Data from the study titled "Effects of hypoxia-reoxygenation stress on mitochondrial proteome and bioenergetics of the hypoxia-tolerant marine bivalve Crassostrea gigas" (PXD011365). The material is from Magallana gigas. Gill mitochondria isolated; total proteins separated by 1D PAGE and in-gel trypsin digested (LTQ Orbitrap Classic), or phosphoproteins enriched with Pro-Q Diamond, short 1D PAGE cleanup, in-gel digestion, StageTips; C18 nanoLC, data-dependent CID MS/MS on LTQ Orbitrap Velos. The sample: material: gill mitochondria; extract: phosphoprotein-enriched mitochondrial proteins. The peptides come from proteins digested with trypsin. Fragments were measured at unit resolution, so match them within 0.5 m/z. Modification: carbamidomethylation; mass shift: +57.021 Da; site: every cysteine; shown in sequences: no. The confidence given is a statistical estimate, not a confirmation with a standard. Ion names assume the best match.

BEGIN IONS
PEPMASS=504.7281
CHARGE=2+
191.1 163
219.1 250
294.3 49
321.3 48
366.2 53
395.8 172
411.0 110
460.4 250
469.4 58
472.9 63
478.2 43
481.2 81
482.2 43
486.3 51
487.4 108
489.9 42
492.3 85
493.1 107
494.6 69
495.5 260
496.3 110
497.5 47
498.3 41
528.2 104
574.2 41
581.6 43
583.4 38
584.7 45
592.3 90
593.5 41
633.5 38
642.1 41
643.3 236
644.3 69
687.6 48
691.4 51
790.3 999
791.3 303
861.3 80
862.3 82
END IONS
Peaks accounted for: 191.1 -> a(2); 219.1 -> b(2); 294.3 -> y(2); 366.2 -> b(3); 395.8 -> y(6)^2; 481.2 -> b(4); 495.5 -> p-H2O^2; 528.2 -> y(4); 643.3 -> y(5); 644.3 -> b(5); 790.3 -> y(6); 791.3 -> y(6) isotope; 861.3 -> y(7); 862.3 -> b(7)
Assignment: FAFDYAM[+15.9949]K [high]
Theoretical neutral mass: 1007.4423 Da
Precursor mass error: -0.6 ppm
Explained intensity: 62%
Bonds covered: 7 of 7
Order not shown by the fragments: none